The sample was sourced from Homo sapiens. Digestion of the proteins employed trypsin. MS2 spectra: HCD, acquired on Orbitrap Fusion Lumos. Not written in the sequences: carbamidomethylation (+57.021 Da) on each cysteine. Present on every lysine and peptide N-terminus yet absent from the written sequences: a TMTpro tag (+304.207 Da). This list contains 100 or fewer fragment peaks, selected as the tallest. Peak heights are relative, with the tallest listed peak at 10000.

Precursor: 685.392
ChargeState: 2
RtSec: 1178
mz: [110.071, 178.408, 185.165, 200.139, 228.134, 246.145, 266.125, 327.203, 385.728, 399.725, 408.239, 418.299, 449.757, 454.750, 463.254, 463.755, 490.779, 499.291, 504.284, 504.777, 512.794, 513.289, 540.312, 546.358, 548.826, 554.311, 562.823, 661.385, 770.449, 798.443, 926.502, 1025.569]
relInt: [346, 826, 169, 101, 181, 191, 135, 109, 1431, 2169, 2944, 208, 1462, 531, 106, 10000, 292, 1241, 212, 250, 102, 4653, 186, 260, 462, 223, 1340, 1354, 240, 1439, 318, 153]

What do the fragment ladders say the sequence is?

The precursor, m/z 685.392 with charge state 2+, has neutral mass 1368.769 Da.

From a start of one proton (1.007), the b ions read from the N-terminal end:
b1 418.299: +417.292 = L/I with the terminal +304.21
b2 546.358: +128.059 = Q
b3 661.385: +115.027 = D
b4 798.443: +137.058 = H
b5 926.502: +128.059 = Q
b6 1025.569: +99.067 = V
Step from the last b ion to MH+ less water: 326.20 = a gap (residues unknown)

That gives LQDHQV(326.20 Da); these steps do not settle the rest. Leu and Ile weigh the same, so both are written L.

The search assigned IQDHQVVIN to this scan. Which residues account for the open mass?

326.20: VIN, 326.195 by calculation
Calculated mass 1368.769 Da; observed 1368.769 Da.

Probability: 99%
What each peak is: 463.755 b5++ | 513.289 b6++ | 399.725 b4++ | 798.443 b4+ | 661.385 b3+ | 562.823 b7++ | 454.750 b5-H2O++ | 110.071 H immonium | 926.502 b5+ | 546.358 b2+ | 504.777 b6-NH3++ | 770.449 a4+ | 554.311 b7-NH3++ | 504.284 b6-H2O++ | 418.299 b1+ | 246.145 y2+ | 228.134 y2-H2O+ | 1025.569 b6+ | 266.125 internal HQ | 327.203 y3-H2O+